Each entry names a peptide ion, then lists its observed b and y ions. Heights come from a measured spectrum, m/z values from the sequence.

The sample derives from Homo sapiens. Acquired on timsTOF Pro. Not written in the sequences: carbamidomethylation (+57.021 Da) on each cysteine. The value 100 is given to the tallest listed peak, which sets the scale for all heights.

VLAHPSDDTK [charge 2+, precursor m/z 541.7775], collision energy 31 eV
248.160; 24 <y2> / 421.256; 90 <b4> / 478.214; 5 <y4> / 518.309; 36 <b5> / 565.246; 20 <y5> / 605.341; 89 <b6> / 662.299; 100 <y6> / 720.367; 43 <b7>
799.358; 21 <y7> / 835.394; 29 <b8> / 870.395; 27 <y8> / 936.442; 12 <b9> / 983.479; 29 <y9>

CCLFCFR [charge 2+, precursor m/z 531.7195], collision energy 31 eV
321.069; 55 <b2> / 322.187; 43 <y2> / 434.153; 23 <b3> / 482.218; 59 <y3> / 629.286; 70 <y4> / 742.370; 100 <y5> / 902.401; 21 <y6>

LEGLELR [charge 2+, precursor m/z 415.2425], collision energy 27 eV
243.134; 41 <b2> / 300.155; 37 <b3> / 530.330; 28 <y4> / 587.351; 45 <y5> / 655.366; 37 <b6> / 716.394; 100 <y6>

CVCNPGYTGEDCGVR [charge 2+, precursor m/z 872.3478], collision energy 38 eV
260.106; 87 <b2> / 331.209; 41 <y3> / 420.137; 45 <b3> / 491.239; 35 <y4> / 534.180; 100 <b4> / 606.266; 52 <y5> / 631.233; 56 <b5> / 688.254; 39 <b6>
792.331; 33 <y7> / 851.317; 41 <b7> / 893.378; 59 <y8> / 952.365; 28 <b8> / 1056.442; 42 <y9> / 1113.463; 44 <y10> / 1138.429; 56 <b10> / 1210.516; 27 <y11>
1253.456; 41 <b11> / 1324.559; 28 <y12> / 1484.589; 21 <y13>

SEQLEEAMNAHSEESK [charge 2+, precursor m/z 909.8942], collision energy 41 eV
716.310; 100 <b6> / 787.347; 20 <b7> / 901.401; 62 <y8> / 1103.479; 33 <y10> / 1361.564; 24 <y12>

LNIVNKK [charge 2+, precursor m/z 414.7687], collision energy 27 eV
275.208; 100 <y2> / 341.218; 73 <b3> / 389.251; 73 <y3> / 488.319; 72 <y4> / 554.330; 69 <b5> / 601.403; 75 <y5> / 682.425; 55 <b6> / 715.446; 97 <y6>

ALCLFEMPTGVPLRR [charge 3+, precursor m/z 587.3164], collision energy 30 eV
345.159; 51 <b3> / 458.243; 47 <b4> / 513.797; 100 <y9²⁺> / 578.319; 71 <y10²⁺> / 651.853; 77 <y11²⁺> / 708.395; 71 <y12²⁺> / 788.410; 96 <y13²⁺> / 798.494; 18 <y7>
895.547; 44 <y8> / 1155.630; 28 <y10>

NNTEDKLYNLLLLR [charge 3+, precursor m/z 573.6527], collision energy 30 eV
401.287; 100 <y3> / 514.371; 27 <y4> / 627.455; 33 <y5> / 630.887; 81 <y10²⁺> / 741.498; 63 <y6> / 745.932; 87 <y12²⁺> / 802.954; 39 <y13²⁺> / 1017.646; 85 <y8>